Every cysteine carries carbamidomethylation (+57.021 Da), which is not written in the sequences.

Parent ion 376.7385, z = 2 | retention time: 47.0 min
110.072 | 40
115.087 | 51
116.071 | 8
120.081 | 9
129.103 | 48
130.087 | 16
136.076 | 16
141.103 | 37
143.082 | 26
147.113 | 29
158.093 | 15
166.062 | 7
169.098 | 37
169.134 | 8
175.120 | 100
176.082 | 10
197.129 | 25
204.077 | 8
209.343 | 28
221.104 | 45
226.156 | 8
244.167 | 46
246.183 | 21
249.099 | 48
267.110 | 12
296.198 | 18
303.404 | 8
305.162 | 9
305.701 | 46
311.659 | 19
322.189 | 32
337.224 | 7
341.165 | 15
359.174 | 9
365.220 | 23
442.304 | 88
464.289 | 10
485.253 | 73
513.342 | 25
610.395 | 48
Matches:
#1 AAPAPVVK	firm
Modifications: none; Calculated monoisotopic mass: 751.4592 Da; Matched intensity: 40%; Organism: Drosophila melanogaster; Precursor neutral mass: 751.462 Da; Residues whose order the peaks leave open: P5-V6
Matched peaks: 115.087: a2, 129.103: y1-H2O, 130.087: y1-NH3, 143.082: b2, 147.113: y1, 246.183: y2, 296.198: internal-PVV, 305.701: y6++, 365.220: internal-PAPV, 442.304: y4, 464.289: internal-PAPVV, 513.342: y5, 610.395: y6

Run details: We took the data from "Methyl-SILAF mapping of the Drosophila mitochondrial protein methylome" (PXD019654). Biological source: Drosophila melanogaster. Digestion enzyme: trypsin. Fragmented by HCD.